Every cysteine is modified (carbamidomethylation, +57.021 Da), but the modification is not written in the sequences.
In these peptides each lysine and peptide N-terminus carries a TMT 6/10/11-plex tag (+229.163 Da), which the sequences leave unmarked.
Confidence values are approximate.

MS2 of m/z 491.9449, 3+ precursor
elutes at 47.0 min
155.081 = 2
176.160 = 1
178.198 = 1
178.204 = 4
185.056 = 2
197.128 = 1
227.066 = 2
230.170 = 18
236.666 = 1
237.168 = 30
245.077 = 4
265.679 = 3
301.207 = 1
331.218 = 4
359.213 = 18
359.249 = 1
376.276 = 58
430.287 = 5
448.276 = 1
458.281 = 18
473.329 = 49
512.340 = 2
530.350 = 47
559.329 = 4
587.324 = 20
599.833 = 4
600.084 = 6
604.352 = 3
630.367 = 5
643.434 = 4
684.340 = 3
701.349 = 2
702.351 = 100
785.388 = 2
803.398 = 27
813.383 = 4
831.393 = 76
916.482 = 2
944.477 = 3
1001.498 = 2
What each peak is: 155.081 = GP internal | 227.066 = ED-H2O internal | 230.170 = whole tag | 237.168 = y2++ | 245.077 = ED internal | 265.679 = y3++ | 331.218 = a1 | 359.213 = b1 | 359.249 = y1-NH3 | 376.276 = y1 | 430.287 = a2 | 458.281 = b2 | 473.329 = y2 | 512.340 = y3-H2O | 530.350 = y3 | 559.329 = a3 | 587.324 = b3 | 643.434 = y4 | 684.340 = b4-H2O | 702.351 = b4 | 803.398 = a5 | 813.383 = b5-H2O | 831.393 = b5 | 916.482 = a6 | 944.477 = b6 | 1001.498 = b7
Sequence: EVEDELGPK
Posterior probability: 99%
Mods: only the fixed ones
Formula: C59[13C]8H110N12[15N]2O22
Calculated mass: 1472.8128 Da
Precursor mass error: +0.0 ppm
Explained intensity: 94%
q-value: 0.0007
Protein match: Lon protease homolog, mitochondrial (Lonp1, Q8CGK3)
Location: 234-242

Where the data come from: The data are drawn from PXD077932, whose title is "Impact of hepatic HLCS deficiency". Species sampled: Mus musculus. The digestion used trypsin. Instrument: Orbitrap Fusion Lumos, HCD.